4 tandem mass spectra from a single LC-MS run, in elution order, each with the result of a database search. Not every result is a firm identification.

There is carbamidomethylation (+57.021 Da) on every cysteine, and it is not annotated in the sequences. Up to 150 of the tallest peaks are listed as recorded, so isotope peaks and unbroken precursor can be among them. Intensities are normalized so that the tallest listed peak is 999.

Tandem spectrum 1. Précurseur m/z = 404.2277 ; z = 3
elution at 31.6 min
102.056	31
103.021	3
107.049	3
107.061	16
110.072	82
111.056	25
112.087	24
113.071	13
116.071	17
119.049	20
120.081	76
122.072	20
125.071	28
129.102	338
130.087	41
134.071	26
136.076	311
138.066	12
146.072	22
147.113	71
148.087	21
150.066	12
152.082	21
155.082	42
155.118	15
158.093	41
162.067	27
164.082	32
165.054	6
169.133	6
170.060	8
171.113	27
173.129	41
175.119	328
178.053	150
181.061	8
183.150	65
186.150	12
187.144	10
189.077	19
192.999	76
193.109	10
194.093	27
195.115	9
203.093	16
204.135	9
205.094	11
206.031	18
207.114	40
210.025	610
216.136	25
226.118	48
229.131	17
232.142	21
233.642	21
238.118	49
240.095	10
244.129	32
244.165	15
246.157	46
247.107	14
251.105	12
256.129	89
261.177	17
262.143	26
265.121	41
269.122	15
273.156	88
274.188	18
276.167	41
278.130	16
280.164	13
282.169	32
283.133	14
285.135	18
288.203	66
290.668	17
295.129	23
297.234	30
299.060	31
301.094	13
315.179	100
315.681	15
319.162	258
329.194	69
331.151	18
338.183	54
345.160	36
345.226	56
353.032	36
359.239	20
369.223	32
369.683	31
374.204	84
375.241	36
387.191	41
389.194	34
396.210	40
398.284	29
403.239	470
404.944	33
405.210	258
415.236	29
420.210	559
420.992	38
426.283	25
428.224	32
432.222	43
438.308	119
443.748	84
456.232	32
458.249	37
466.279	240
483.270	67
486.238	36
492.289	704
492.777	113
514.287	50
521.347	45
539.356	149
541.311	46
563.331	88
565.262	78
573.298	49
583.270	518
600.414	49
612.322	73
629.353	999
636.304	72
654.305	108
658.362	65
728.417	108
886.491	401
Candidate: KILTTAYTGS[Formyl]K
Est. probability: 90%
Precursor mass error: +0.6 ppm
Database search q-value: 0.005
Measured neutral mass: 1209.661 Da
Fragment ions:
| m/z | ion |
|---|---|
| 129.102 | y1-18 |
| 130.087 | y1-17 |
| 136.076 | Imm-Y |
| 147.113 | y1 |
| 169.133 | b3-18^2+ |
| 244.129 | y2-18 |
| 262.143 | y2 |
| 283.133 | y5-18^2+ |
| 319.162 | y3 |
| 420.210 | y4 |
| 438.308 | b4-18 |
| 539.356 | b5-18 |
| 565.262 | y5-18 |
| 583.270 | y5 |
| 636.304 | y6-18 |
| 654.305 | y6 |

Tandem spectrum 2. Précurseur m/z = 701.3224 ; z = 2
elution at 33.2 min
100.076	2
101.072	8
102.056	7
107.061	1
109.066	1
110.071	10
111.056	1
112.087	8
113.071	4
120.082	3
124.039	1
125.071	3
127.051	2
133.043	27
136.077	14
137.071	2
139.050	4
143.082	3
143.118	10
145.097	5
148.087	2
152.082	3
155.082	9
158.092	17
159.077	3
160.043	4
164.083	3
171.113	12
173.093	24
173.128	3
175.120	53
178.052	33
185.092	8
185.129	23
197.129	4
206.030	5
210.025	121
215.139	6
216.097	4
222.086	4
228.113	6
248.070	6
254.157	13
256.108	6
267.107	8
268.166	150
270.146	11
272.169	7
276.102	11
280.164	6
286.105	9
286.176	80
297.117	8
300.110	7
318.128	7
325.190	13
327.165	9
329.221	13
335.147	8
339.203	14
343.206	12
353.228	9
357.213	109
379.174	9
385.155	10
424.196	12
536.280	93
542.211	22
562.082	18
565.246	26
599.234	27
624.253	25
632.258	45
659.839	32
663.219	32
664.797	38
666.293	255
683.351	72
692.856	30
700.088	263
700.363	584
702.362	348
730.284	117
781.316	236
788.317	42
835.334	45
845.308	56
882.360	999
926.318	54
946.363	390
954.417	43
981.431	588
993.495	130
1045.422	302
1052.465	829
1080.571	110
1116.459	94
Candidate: ATIAVTDTSM[Dioxidation]GM[Oxidation]R
Est. probability: 90%
Precursor mass error: +1.9 ppm
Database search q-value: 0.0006
Measured neutral mass: 1400.630 Da
Fragment ions:
| m/z | ion |
|---|---|
| 112.087 | Imm-R-17 |
| 145.097 | a2 |
| 155.082 | b2-18 |
| 158.092 | y1-17 |
| 173.093 | b2 |
| 175.120 | y1 |
| 268.166 | b3-18 |
| 286.176 | b3 |
| 318.128 | TDT internal |
| 329.221 | a4 |
| 339.203 | b4-18 |
| 357.213 | b4 |
| 379.174 | y3 |
| 542.211 | y4 |
| 730.284 | y6 |
| 781.316 | y7-64 |
| 845.308 | y7 |
| 882.360 | y8-64 |
| 946.363 | y8 |
| 981.431 | y9-64 |
| 1045.422 | y9 |
| 1052.465 | y10-64 |
| 1116.459 | y10 |

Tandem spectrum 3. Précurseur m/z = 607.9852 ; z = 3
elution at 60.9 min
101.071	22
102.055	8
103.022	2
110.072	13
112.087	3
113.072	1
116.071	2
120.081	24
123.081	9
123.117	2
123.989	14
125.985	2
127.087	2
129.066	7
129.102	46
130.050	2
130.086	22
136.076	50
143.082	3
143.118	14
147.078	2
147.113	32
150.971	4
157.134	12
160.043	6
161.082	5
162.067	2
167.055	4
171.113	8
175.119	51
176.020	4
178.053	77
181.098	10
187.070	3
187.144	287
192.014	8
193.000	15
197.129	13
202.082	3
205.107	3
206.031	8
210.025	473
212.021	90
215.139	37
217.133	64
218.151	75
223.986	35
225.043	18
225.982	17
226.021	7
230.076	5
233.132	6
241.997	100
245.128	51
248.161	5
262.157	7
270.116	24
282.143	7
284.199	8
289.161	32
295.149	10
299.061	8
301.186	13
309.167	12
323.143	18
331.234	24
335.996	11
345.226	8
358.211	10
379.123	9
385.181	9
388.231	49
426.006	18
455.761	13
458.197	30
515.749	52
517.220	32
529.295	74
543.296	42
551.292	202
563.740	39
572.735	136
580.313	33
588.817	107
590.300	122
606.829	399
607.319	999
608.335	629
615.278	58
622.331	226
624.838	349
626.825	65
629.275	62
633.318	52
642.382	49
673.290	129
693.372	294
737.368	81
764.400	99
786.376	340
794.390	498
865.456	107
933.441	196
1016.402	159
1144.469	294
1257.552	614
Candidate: KETVALQGETAAAYVGGR as its M+1 isotope
Est. probability: 65%
Also possible: KETVALQ[Deamidated]GETAAAYVGGR, probability 25%
Measured neutral mass: 1820.934 Da (M+1 peak)
Fragment ions, taking the likeliest candidate:
| m/z | ion |
|---|---|
| 101.071 | Imm-Q |
| 102.055 | Imm-E |
| 112.087 | Imm-R-17 |
| 136.076 | Imm-Y |
| 175.119 | y1 |
| 284.199 | VAL internal |
| 289.161 | y3 |
| 388.231 | y4 |
| 529.295 | b5 |
| 551.292 | y5 |
| 590.300 | y12^2+ |
| 622.331 | y6 |
| 626.825 | b13-18^2+ |
| 642.382 | b6 |
| 693.372 | y7 |
| 764.400 | y8 |
| 865.456 | y9 |

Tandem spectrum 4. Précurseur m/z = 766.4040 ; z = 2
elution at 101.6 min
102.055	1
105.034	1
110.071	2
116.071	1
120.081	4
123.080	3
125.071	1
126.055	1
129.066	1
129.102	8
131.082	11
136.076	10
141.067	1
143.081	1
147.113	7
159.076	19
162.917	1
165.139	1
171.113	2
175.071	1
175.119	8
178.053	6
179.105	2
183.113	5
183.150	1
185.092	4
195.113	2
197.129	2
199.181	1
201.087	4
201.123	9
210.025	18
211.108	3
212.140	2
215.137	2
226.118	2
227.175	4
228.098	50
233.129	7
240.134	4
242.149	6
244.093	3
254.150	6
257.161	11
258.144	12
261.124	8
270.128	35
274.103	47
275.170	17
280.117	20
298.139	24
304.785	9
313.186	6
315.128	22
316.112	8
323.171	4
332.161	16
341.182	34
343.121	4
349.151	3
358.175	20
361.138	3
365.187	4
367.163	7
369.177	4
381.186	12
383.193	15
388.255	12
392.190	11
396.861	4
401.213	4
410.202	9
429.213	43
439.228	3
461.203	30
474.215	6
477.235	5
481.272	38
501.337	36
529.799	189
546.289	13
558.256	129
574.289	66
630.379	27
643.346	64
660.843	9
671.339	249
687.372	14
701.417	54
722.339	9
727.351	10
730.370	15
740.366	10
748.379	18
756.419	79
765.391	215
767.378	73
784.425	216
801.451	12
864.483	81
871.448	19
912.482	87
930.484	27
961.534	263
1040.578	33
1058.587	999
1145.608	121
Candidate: SAS[Formyl]LSPPYAELIQK
Est. probability: 60%
Also possible: SASLS[Formyl]PPYAELIQK, probability 20%; [Formyl]-SASLSPPYAELIQK, probability 5%
Measured neutral mass: 1530.793 Da
Fragment ions, taking the likeliest candidate:
| m/z | ion |
|---|---|
| 102.055 | Imm-E |
| 129.102 | y1-18 |
| 131.082 | a2 |
| 136.076 | Imm-Y |
| 141.067 | b2-18 |
| 147.113 | y1 |
| 159.076 | b2 |
| 183.113 | LS-18 internal |
| 185.092 | SP internal |
| 195.113 | PP internal |
| 199.181 | LI-28 internal |
| 201.087 | AE internal |
| 201.123 | LS internal |
| 227.175 | LI internal |
| 233.129 | PY-28 internal |
| 242.149 | IQ internal |
| 257.161 | y2-18 |
| 258.144 | y2-17 |
| 261.124 | PY internal |
| 274.103 | b3 |
| 275.170 | y2 |
| 332.161 | PYA internal |
| 358.175 | PPY internal |
| 369.177 | b4-18 |
| 388.255 | y3 |
| 429.213 | PPYA internal |
| 461.203 | PYAE internal |
| 474.215 | b5 |
| 477.235 | YAEL internal |
| 481.272 | y8^2+ |
| 501.337 | y4 |
| 529.799 | y9^2+ |
| 558.256 | PPYAE internal |
| 574.289 | PYAEL internal |
| 630.379 | y5 |
| 671.339 | PPYAEL internal |
| 687.372 | y12^2+ |
| 701.417 | y6 |
| 864.483 | y7 |
| 961.534 | y8 |
| 1040.578 | y9-18 |
| 1058.587 | y9 |
| 1145.608 | y10 |

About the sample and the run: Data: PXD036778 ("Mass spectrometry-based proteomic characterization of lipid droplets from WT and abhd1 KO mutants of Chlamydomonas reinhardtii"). The origin of the sample is Chlamydomonas reinhardtii. Lipid droplets were isolated from nitrogen-starved Chlamydomonas reinhardtii wild type and two abhd1 insertional knockout mutants. Label-free proteomics compares the LD protein composition between the mutants and wild type, with three replicates each. Peptides were produced with trypsin as the protease. Instrument for these spectra: Q Exactive HF.